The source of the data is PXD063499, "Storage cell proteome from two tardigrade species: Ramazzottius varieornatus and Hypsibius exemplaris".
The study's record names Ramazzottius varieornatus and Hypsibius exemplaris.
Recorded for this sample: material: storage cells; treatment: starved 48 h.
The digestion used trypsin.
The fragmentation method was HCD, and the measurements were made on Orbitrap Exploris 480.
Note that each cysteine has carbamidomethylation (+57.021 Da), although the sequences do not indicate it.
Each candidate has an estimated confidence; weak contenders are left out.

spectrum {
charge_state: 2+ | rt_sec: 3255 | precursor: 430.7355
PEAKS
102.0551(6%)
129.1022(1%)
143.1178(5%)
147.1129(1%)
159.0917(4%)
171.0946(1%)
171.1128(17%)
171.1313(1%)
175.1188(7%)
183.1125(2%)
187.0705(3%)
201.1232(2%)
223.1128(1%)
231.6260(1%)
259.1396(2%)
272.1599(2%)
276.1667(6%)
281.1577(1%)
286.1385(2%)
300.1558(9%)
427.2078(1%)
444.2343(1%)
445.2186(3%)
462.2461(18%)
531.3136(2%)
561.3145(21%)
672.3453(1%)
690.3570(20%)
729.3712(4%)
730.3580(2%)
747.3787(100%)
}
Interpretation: IGEVWTR, 99%
Molecular formula: C39H61N11O11
Calculated mass: 859.4552 Da
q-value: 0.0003
Source protein: Uncharacterized protein (RvY_06258-1, A0A1D1UXY1)
Neutral mass: 859.456 Da
Residues whose order the peaks leave open: none
Peak assignments:
E immonium	102.0551
a2+	143.1178
W immonium	159.0917
b2+	171.1128
y1+	175.1188
internal GE	187.0705
y2-NH3+	259.1396
a3+	272.1599
y2+	276.1667
y4++	281.1577
internal GEV	286.1385
b3+	300.1558
y3-H2O+	444.2343
y3-NH3+	445.2186
y3+	462.2461
y4+	561.3145
y5-H2O+	672.3453
y5+	690.3570
y6-H2O+	729.3712
y6-NH3+	730.3580
y6+	747.3787